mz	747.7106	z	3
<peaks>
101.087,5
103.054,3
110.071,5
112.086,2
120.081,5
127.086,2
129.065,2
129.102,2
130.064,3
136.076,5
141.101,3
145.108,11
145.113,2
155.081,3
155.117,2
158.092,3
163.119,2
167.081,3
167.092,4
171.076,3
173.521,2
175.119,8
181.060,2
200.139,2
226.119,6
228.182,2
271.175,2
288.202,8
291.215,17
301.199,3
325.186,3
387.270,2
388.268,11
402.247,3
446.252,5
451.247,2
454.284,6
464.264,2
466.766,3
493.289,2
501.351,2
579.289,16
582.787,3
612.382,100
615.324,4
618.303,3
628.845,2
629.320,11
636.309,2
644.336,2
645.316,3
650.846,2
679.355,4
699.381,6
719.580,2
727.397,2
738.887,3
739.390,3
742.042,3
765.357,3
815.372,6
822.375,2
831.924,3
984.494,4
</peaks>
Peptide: [+144.1021]-FATDGEGYK[+144.1021]PC[+57.0215]DPQVIR
Estimated probability: 0.99
Competing matches: n/a
Chemical formula: C93[13C]6H153N25[15N]2O30S
Calculated mass: 2240.1139 Da
Matched intensity: 66%
From protein: Spectrin beta chain, non-erythrocytic 1 (SPTBN1, Q01082)
Protein positions: 594-610
Peak identities: 612.382 y(5)+; 579.289 b(4)+; 629.320 b(9)++; 145.108 intact tag; 175.119 y(1)+; 288.202 y(2)+; 815.372 b(12)++; 226.119 int PQ; 446.252 b(3)-H2O+; 136.076 imm Y; 120.081 imm F; 984.494 y(8)+; 739.390 y(11)++ isotope; 158.092 y(1)-NH3+; 831.924 y(13)++; 618.303 b(5)-H2O+; 738.887 y(11)++; 645.316 int K[+144.1021]PC[+57.0215]D; 765.357 b(6)+; 325.186 int PQV; 742.042 precursor-NH3+++; 628.845 y(9)++; 493.289 int GYK[+144.1021]; 636.309 b(5)+; 727.397 y(6)+; 822.375 b(7)+; 464.264 b(3)+; 112.086 imm R-NH3; 271.175 y(2)-NH3+; 387.270 y(3)+

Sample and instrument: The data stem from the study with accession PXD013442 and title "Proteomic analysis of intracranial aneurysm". The sample material stems from Homo sapiens. Recorded for this sample: material: brain vessel tissue; groups in itraq mix: control and three intracranial aneurysm subgroups (pooled). Digestion of the proteins employed trypsin. Recorded with HCD fragmentation (instrument: LTQ Orbitrap).